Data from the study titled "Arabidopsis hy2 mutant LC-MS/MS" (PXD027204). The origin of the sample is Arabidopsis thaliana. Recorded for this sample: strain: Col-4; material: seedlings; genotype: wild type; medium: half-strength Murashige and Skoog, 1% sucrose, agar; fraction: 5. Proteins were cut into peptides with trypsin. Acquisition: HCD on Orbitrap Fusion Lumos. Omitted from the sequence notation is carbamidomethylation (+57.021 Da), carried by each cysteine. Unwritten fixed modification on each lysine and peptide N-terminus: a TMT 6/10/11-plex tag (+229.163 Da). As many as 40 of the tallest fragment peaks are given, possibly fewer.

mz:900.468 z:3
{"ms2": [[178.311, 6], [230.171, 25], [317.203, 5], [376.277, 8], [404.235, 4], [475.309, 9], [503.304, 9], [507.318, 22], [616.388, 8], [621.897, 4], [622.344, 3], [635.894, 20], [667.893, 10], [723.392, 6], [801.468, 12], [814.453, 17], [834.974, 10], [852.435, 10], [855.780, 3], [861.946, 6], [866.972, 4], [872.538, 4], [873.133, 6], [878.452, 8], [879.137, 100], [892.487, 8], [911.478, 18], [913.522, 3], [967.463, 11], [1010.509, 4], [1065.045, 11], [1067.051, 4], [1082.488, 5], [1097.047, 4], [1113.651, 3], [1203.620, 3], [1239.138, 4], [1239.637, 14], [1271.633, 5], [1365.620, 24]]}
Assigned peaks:
- 376.277: y(1)
- 507.318: y(2)
- 622.344: y(3)
- 723.392: y(4)
- 852.435: y(5)
- 967.463: y(6)
- 1082.488: y(7)
- 1365.620: y(9)
- 861.946: y(10)++
- 911.478: y(11)++
- 317.203: b(1)
- 404.235: b(2)
- 503.304: b(3)
- 616.388: b(4)
- 878.452: b(6)
- 667.893: b(8)++
- 866.972: b(11)++
- 1097.047: b(15)++
- 814.453: b(6)-CH4SO
- 913.522: b(7)-CH4SO
- 475.309: a(3)
- 879.137: p-CH4SO+++
- 230.171: tag ion
Matches:
1. SSVLM[Oxidation]DVKPWDDETDMK, probability 0.99
Modified residues: oxidation on M5
Monoisotopic mass: 2698.3802 Da
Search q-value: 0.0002
Order not fixed by the main ion series: M5-D6, P9-W10